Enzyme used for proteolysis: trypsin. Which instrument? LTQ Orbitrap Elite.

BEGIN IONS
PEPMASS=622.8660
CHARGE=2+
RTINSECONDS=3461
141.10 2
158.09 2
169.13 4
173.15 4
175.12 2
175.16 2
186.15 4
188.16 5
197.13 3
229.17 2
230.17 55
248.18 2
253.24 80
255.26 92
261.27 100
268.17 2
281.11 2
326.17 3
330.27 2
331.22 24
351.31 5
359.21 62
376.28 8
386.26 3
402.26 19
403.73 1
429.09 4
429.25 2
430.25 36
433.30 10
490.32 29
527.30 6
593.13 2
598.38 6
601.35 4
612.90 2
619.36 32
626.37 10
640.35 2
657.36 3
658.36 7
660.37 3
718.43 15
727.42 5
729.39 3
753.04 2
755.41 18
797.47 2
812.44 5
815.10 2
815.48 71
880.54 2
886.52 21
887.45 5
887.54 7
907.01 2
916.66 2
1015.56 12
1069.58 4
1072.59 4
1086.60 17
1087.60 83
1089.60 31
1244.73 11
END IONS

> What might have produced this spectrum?
[+229.1629]-EAPVENK[+229.1629]
Chance of being right: 99%
Runners-up: none in contention

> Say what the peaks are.
230.17: tag ion
268.17: internal-APV
326.17: internal-PVE
331.22: a1
359.21: b1
376.28: y1
402.26: a2
430.25: b2
490.32: y2
527.30: b3
598.38: a4
601.35: y3-H2O
619.36: y3
626.37: b4
718.43: y4
727.42: a5
755.41: b5
797.47: y5-H2O
815.48: y5
886.52: y6
1244.73: parent

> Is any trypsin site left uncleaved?
No, none.